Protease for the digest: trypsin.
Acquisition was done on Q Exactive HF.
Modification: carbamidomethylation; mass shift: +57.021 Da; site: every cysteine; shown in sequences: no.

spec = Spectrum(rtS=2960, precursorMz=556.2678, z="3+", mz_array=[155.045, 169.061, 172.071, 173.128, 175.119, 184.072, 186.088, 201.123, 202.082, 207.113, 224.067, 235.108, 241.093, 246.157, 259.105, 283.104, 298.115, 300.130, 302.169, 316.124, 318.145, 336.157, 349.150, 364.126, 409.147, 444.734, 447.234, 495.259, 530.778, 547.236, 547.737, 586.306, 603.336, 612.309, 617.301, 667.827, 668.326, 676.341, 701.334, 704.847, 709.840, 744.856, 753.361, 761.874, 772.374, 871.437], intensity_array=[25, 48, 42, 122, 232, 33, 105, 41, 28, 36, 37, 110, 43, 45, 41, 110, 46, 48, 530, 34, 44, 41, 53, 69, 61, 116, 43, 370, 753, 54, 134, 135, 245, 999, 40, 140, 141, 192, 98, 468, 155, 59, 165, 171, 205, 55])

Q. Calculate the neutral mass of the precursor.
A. Computed: 1665.782 Da. Method: (m/z − 1.00728) × 3.

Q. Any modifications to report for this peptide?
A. Nope.

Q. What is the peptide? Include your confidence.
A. GSNGQYATVADSANRR, near certain, 99%

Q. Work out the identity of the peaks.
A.
* 175.119 = y1
* 603.336 = y5
* 302.169 = y5++
* 444.734 = y8++
* 495.259 = y9++
* 530.778 = y10++
* 612.309 = y11++
* 676.341 = y12++
* 704.847 = y13++
* 761.874 = y14++
* 259.105 = b3
* 316.124 = b4
* 586.306 = y5-NH3
* 701.334 = y6-NH3
* 772.374 = y7-NH3
* 871.437 = y8-NH3
* 667.827 = y12-NH3++
* 753.361 = y14-NH3++
* 241.093 = b3-H2O
* 298.115 = b4-H2O
* 172.071 = internal NG
* 173.128 = internal TV-CO
* 184.072 = internal SN-H2O
* 186.088 = internal GQ
* 201.123 = internal TV
* 202.082 = internal SN
* 207.113 = internal YA-CO
* 235.108 = internal YA
* 300.130 = internal NGQ
* 318.145 = internal YAT-H2O
* 336.157 = internal YAT
* 349.150 = internal GQY
* 668.326 = y12-NH3++ isotope

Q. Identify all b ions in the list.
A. b3 and b4.